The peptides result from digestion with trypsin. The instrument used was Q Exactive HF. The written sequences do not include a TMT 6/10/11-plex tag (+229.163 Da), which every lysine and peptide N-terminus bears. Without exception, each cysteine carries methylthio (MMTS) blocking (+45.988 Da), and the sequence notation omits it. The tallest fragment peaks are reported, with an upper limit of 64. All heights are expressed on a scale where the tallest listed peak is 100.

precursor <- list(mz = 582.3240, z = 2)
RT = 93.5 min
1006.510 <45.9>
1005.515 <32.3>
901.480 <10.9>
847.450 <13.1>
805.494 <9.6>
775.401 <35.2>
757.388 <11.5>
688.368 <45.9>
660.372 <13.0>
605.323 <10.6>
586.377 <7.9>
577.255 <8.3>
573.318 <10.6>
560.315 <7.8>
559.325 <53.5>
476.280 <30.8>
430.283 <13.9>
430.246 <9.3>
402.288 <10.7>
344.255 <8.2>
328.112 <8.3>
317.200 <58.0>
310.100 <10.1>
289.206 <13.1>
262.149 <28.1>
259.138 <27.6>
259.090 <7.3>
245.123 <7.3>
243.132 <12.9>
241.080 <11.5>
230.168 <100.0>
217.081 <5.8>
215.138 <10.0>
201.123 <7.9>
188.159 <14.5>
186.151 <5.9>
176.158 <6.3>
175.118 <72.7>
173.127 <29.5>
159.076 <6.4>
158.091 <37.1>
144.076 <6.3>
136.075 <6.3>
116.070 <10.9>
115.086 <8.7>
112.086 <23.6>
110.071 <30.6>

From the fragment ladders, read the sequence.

The neutral mass of the precursor (m/z 582.3240, 2+) is 1162.633 Da.

y series (read from the C-terminus; start 19.018, water plus a proton):
y1 175.118: +156.100 = R
y ion 476.280: +301.162 = a gap (residues unknown)
y ion 605.323: +129.043 = E
y ion 847.450: +242.127 = possibly E + L/I
Difference between MH+ and the last y ion: 316.19 = S with the terminal +229.16

b series, N-terminal end first, starting from the mass of a proton (1.007):
b1 317.200: +316.193 = S with the terminal +229.16
b2 430.283: +113.083 = L/I
b3 559.325: +129.042 = E
b4 688.368: +129.043 = E
b5 775.401: +87.033 = S
From: last b ion; to: whole peptide (MH+ - H2O); difference: 370.23 = a gap (residues unknown)

The complement of y 175.118 lies 214.13 from b 775.401: possibly L/I + T

These steps get as far as SLEES[214.13 Da]R, leaving the gaps open. Any L could be I.

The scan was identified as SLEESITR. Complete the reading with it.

214.13 Da is IT, whose residues add up to 214.132.
The whole peptide comes to 1162.640 Da, against 1162.633 measured.

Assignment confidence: 99%
Ion assignments:
m/z 175.118: y1
m/z 476.280: y4
m/z 605.323: y5
m/z 847.450: y7
m/z 317.200: b1
m/z 430.283: b2
m/z 559.325: b3
m/z 688.368: b4
m/z 775.401: b5
m/z 158.091: y1-NH3
m/z 259.138: y2-NH3
m/z 757.388: b5-H2O
m/z 289.206: a1
m/z 402.288: a2
m/z 660.372: a4
m/z 573.318: precursor-H2O++
m/z 173.127: internal-SI-CO
m/z 201.123: internal-SI
m/z 215.138: internal-IT
m/z 217.081: internal-ES
m/z 241.080: internal-EE-H2O
m/z 243.132: internal-LE
m/z 259.090: internal-EE
m/z 112.086: imm(R-NH3)
m/z 230.168: intact tag